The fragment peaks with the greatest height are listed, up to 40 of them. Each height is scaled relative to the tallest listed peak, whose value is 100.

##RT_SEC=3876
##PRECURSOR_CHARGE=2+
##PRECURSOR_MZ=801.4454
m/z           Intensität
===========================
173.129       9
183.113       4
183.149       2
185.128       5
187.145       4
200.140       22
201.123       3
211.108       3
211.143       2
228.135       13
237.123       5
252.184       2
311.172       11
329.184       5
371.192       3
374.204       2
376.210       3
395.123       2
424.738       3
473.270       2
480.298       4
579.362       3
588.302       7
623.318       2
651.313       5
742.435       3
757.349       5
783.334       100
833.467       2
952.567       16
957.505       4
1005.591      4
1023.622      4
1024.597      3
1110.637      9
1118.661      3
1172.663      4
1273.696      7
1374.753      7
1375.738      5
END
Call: NLTYSAPLYVDITK[Label:2H(4)], probability 0.99
Theoretical neutral mass: 1600.8650 Da
Precursor mass error: +7.0 ppm
Intensity explained: 40%
Cleavages seen: 9 of 13
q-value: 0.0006
Species: Homo sapiens
Observed mass: 1600.876 Da
Order taken from the database: N1-L2, P7-L8, D11-I12, T13-K14
Annotation:
- a(2), 200.140
- y(8), 952.567
- b(2), 228.135
- b(3)-H2O, 311.172
- y(10), 1110.637
- y(11), 1273.696
- internal PLYVD, 588.302
- y(12), 1374.753
- b(3), 329.184
- y(9), 1023.622
- y(4), 480.298
- y(9)-H2O, 1005.591
- b(2)-NH3, 211.108
- y(6), 742.435
- y(5), 579.362
- y(2), 252.184

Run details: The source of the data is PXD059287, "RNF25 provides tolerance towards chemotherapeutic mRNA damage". The sample was prepared from Homo sapiens. The study asks how cells tolerate RNA damage caused by the chemotherapeutic nucleoside analogue azacytidine, and identifies RNF25 as a resistance factor and GCN1/GCN2 as mediators of the integrated stress response. Triple-SILAC-labelled HAP1 cells of different genotypes (control AAVS, RNF25, GCN1 or GCN2 knockout) were treated with cytidine or azacytidine for 4 hours. Labels were pooled, and ubiquitylome (diGly) and phosphoproteome enrichments were analysed. Sample details: strain: HAP1; material: cells; dose: 5 µM; time: 4 hours; extract: diGly (ubiquitin remnant) peptide enrichment. Cleaved with trypsin. The fragmentation method was HCD, and the measurements were made on Q Exactive Plus.